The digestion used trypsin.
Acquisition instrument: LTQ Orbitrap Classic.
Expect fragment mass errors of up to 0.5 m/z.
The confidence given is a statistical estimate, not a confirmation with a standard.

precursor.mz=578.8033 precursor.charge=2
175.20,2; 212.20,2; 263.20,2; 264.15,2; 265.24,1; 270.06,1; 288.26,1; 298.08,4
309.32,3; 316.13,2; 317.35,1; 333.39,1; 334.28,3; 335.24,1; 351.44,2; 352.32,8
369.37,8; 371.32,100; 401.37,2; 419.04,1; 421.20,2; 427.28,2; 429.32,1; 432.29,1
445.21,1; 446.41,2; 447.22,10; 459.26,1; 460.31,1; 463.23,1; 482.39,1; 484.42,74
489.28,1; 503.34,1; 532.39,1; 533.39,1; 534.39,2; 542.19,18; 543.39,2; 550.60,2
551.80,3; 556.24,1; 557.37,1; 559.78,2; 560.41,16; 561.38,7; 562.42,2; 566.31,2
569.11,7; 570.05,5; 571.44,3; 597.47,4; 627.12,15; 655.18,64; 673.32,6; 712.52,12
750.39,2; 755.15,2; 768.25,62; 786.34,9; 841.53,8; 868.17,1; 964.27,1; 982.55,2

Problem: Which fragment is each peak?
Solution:
- y3, 371.32
- y4, 484.42
- y5, 597.47
- y6, 712.52
- y7, 841.53
- b4, 560.41
- b5, 673.32
- b6, 786.34
- b2-H2O, 298.08
- b3-H2O, 427.28
- b4-H2O, 542.19
- b4-H2O iso1, 543.39
- b4 iso1, 561.38

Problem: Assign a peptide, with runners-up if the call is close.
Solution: EWEDILPVR, 99%

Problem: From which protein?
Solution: Phosphoribosylformylglycinamidine synthase (purL, A0AAW5ND70), residues 300 to 308.

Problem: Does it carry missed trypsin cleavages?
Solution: The peptide contains none.